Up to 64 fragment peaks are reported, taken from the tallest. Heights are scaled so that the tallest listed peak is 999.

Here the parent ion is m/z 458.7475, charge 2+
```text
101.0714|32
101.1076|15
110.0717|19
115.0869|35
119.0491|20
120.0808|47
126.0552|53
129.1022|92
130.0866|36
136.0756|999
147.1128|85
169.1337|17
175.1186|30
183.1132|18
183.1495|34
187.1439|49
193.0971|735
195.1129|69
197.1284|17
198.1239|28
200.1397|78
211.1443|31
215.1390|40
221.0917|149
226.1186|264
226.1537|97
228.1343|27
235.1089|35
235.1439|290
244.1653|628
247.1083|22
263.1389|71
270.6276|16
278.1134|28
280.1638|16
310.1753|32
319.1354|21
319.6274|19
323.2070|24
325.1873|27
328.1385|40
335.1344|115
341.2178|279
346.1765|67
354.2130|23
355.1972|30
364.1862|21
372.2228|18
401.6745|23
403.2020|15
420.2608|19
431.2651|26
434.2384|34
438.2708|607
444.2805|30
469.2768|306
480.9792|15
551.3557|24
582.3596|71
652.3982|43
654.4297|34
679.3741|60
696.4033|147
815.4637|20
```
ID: GYNLPQPK
Estimated confidence: near certain
Also possible: none
Mass error: -1.1 ppm | Bond coverage: 6 of 7 | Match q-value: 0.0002 | Protein: Large ribosomal subunit protein uL4 (RpL4, P09180) | Species: Drosophila melanogaster | Precursor neutral mass: 915.480 Da | Order not fixed by the main ion series: G1-Y2
Peak annotations: 101.0714 -> Imm-Q | 101.1076 -> Imm-K | 129.1022 -> y1-H2O | 130.0866 -> y1-NH3 | 136.0756 -> Imm-Y | 147.1128 -> y1 | 183.1495 -> int. LP-CO | 193.0971 -> a2 | 198.1239 -> int. PQ-CO | 200.1397 -> int. NL-CO | 211.1443 -> int. LP | 221.0917 -> b2 | 226.1186 -> int. PQ | 226.1537 -> y2-H2O | 228.1343 -> int. NL | 235.1439 -> y4 2+ | 244.1653 -> y2 | 278.1134 -> int. YN | 325.1873 -> int. NLP | 335.1344 -> b3 | 354.2130 -> y3-H2O | 355.1972 -> y3-NH3 | 372.2228 -> y3 | 469.2768 -> y4 | 582.3596 -> y5 | 679.3741 -> y6-NH3 | 696.4033 -> y6

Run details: Organism: Drosophila melanogaster. Cleavage enzyme: trypsin. The fragmentation method was HCD, and the measurements were made on Q Exactive.